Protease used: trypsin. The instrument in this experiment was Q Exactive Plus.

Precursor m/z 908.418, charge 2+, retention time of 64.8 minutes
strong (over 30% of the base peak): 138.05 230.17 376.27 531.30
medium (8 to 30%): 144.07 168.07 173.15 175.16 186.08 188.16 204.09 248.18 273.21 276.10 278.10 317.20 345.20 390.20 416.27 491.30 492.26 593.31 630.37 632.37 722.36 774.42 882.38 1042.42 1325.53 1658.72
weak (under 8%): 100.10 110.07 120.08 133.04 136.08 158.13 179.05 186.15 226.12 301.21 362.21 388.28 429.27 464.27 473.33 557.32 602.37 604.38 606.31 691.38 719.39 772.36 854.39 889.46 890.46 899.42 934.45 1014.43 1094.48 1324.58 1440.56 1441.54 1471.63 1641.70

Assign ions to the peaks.
376.27 is y(1), 491.30 is y(2), 774.42 is y(5), 934.45 is y(6), 1094.48 is y(7), 1324.58 is y(9), 1471.63 is y(10), 345.20 is b(1), 492.26 is b(2), 593.31 is b(3), 722.36 is b(4), 882.38 is b(5), 1042.42 is b(6), 1325.53 is b(9), 1440.56 is b(10), 317.20 is a(1), 464.27 is a(2), 854.39 is a(5), 1014.43 is a(6), 899.42 is precursor-H2O++, 120.08 is imm. F, 133.04 is imm. C(cam), 230.17 is whole tag

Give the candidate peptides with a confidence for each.
[TMT6plex]-DFTEC[Carbamidomethyl]C[Carbamidomethyl]PADDK[TMT6plex] (prob. 0.99)

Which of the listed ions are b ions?
b1, b2, b3, b4, b5, b6, b9 and b10.